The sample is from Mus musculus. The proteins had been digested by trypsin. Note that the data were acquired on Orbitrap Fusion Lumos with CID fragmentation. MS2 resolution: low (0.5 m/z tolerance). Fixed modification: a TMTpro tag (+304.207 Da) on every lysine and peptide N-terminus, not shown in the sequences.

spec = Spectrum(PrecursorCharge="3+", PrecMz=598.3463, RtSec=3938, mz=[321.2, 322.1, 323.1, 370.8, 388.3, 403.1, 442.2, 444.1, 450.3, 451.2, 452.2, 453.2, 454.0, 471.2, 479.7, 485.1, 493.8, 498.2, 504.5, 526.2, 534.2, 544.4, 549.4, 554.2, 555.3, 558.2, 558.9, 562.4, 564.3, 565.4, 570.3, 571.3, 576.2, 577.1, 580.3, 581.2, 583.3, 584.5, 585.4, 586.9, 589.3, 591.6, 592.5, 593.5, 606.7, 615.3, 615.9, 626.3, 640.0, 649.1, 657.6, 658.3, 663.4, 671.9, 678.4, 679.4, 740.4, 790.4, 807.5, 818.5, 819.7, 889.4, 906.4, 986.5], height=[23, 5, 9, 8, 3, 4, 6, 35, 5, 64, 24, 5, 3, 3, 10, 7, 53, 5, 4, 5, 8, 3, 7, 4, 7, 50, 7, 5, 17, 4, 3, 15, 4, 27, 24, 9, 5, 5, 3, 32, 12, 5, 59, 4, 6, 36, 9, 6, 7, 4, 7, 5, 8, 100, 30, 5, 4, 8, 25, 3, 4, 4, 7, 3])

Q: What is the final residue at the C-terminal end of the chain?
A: Lysine [K].

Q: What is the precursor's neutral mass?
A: It comes to 1792.017 Da, via (m/z − 1.00728) × 3.

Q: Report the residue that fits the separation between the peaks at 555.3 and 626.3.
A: Gap 71.0: alanine (A), residue mass 71.0.

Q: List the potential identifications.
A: HIANM(+15.99)VENLK (prob. 99%)

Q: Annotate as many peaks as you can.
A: b1 442.2 | b5++ 444.1 | y1 451.2 | y1 isotope 452.2 | b6++ 493.8 | b2 555.3 | b7++ 558.2 | y2 564.3 | y2 isotope 565.4 | precursor-H2O+++ 592.5 | b8++ 615.3 | b3 626.3 | b9++ 671.9 | y3 678.4 | y3 isotope 679.4 | b4 740.4 | y4-NH3 790.4 | y4 807.5 | y5 906.4 | b6 986.5

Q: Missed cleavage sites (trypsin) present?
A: None present.

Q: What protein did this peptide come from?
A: E3 ubiquitin-protein ligase TRIM21 (Trim21, Q62191), residues 72 to 81.

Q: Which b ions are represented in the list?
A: b1, b2, b3, b4, b5, b6, b7, b8 and b9.

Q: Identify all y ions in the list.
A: y1, y2, y3, y4 and y5.